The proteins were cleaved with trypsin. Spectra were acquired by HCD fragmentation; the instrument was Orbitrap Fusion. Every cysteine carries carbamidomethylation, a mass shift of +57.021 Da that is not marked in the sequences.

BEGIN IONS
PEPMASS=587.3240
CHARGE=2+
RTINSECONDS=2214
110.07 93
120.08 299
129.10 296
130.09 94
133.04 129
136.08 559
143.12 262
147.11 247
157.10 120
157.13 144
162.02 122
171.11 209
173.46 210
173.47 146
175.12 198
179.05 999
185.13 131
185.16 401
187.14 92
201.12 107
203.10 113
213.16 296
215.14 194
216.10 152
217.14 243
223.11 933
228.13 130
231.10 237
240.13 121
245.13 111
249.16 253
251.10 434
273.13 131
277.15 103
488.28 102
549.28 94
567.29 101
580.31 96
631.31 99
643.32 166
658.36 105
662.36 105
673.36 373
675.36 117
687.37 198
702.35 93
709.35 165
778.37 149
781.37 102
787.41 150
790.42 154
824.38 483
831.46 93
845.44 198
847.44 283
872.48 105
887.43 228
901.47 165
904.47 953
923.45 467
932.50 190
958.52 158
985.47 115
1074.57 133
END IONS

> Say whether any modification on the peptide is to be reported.
No modification to report.

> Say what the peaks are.
175.12	y1
549.28	y4
662.36	y5
790.42	y7
847.44	y8
904.47	y9
1074.57	y11
157.10	b2
129.10	a2
133.04	C(cam) immonium

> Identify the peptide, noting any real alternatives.
VGIGGGAICITR
Confidence in the match: 99%
Close rivals: none close

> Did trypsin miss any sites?
It has none.

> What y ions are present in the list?
y1, y4, y5, y7, y8, y9 and y11.